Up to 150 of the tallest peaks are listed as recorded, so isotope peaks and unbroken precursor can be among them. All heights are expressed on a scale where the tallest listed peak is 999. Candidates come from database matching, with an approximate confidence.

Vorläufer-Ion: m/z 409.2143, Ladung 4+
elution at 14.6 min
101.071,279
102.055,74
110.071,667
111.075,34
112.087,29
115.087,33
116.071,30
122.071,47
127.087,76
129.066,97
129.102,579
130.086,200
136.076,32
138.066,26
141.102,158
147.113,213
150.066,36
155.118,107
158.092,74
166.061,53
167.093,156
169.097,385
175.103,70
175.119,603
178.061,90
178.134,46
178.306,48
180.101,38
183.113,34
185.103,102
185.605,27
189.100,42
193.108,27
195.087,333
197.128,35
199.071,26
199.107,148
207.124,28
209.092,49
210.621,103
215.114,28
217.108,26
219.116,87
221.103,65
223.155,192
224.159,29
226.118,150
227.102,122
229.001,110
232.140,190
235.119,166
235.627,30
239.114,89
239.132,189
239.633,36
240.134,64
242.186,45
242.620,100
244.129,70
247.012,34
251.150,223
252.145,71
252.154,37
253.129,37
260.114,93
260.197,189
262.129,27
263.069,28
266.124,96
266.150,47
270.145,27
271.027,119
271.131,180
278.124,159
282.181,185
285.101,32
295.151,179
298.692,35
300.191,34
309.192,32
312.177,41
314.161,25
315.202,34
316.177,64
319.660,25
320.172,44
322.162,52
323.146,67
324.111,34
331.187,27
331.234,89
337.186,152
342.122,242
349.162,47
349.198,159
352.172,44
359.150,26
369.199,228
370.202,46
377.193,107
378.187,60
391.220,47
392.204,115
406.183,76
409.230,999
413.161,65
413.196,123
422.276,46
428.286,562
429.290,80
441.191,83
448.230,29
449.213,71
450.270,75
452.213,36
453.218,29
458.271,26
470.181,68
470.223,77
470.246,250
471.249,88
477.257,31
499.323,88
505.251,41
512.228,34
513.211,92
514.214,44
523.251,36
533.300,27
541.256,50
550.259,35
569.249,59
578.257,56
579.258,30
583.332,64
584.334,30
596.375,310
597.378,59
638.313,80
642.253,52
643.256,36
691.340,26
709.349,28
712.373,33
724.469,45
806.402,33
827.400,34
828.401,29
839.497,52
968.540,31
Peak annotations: 147.113 y1 +K, 260.197 y2 +L, 331.234 y3 +A, 428.286 y4 +P, 499.323 y5 +A, 596.375 y6 +P, 298.692 y6^2, 724.469 y7 +K, 839.497 y8 +D, 968.540 y9 +E, 533.300 y10^2 +P, 129.066 b2 +GA, 323.146 b4 +GH, 470.181 b5 +M(ox), 569.249 b6 +V, 129.102 y1-H2O, 130.086 y1-NH3, 242.186 y2-H2O, 406.183 b5-CH4SO, 505.251 b6-CH4SO, 101.071 a2, 158.092 a3, 295.151 a4, 541.256 a6, 240.134 APA internal, 266.124 AGH internal, 266.150 PAP internal, 282.181 PAL internal, 337.186 PAPA internal, 342.122 GHM(ox) internal, 413.161 AGHM(ox) internal, 441.191 GHM(ox)V internal, 450.270 PAPAL internal, 470.223 PEDK internal, 638.313 PEDKPA internal, 102.055 E immonium, 110.071 H immonium, 111.075 H immonium M+1, 429.290 y4 M+1, 597.378 y6 M+1
Peptide matches:
1) GAGHM(ox)VPEDKPAPALK: 99%
Monoisotopic mass: 1632.8294 Da | Precursor mass error: -0.8 ppm | Share of listed intensity explained: 37% | Bonds covered: 13 of 15 | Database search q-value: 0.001 | Precursor neutral mass: 1632.828 Da

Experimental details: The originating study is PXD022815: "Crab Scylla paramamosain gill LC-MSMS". The sample was obtained from Scylla paramamosain. The protease used was trypsin. MS/MS on Orbitrap Fusion Lumos, fragmentation by HCD.